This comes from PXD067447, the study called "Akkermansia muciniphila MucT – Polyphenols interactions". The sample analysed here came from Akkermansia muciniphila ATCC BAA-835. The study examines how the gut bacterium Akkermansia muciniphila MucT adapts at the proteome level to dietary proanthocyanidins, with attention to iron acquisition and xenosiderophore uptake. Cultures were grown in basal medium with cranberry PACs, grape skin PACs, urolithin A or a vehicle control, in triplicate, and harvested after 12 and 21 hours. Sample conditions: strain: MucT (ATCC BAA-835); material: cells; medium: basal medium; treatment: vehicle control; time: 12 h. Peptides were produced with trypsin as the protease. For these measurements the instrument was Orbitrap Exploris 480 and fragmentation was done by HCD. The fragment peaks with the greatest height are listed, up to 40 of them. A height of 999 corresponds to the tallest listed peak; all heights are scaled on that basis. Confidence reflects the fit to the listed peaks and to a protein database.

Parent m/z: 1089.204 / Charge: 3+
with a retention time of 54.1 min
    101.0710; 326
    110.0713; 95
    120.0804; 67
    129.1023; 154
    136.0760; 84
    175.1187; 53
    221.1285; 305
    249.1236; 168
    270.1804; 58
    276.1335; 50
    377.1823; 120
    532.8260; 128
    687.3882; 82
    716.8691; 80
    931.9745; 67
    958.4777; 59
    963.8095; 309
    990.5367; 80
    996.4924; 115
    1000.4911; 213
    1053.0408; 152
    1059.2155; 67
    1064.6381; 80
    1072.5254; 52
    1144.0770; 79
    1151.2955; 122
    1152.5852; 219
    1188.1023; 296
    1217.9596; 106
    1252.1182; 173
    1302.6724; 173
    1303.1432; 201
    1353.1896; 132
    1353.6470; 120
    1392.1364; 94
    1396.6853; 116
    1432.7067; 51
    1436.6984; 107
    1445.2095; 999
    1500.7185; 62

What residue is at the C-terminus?
Arginine, i.e. R.

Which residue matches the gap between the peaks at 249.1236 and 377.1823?
A residue mass of 128.0586, that of glutamine (Q), matches the observed gap of 128.0587.

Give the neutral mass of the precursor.
Neutral mass: 3264.590 Da; formula: (m/z − 1.00728) × 3.

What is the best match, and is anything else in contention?
TFQPSTTQAQALETLTDSMAEVLDDRQLR - high, 99%

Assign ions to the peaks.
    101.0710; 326 imm Q
    110.0713; 95 n/a
    120.0804; 67 imm F
    129.1023; 154 n/a
    136.0760; 84 n/a
    175.1187; 53 y(1)+
    221.1285; 305 a(2)+
    249.1236; 168 b(2)+
    270.1804; 58 n/a
    276.1335; 50 internal FQ
    377.1823; 120 b(3)+
    532.8260; 128 n/a
    687.3882; 82 y(5)+
    716.8691; 80 y(12)++
    931.9745; 67 y(16)++
    958.4777; 59 n/a
    963.8095; 309 y(26)+++
    990.5367; 80 n/a
    996.4924; 115 y(17)++
    1000.4911; 213 n/a
    1053.0408; 152 y(18)++
    1059.2155; 67 n/a
    1064.6381; 80 n/a
    1072.5254; 52 b(10)-H2O+
    1144.0770; 79 y(20)-NH3++
    1151.2955; 122 n/a
    1152.5852; 219 y(20)++
    1188.1023; 296 y(21)++
    1217.9596; 106 n/a
    1252.1182; 173 y(22)++
    1302.6724; 173 y(23)++
    1303.1432; 201 n/a
    1353.1896; 132 y(24)++
    1353.6470; 120 n/a
    1392.1364; 94 n/a
    1396.6853; 116 y(25)++
    1432.7067; 51 y(12)+
    1436.6984; 107 y(26)-NH3++
    1445.2095; 999 y(26)++
    1500.7185; 62 y(27)-NH3++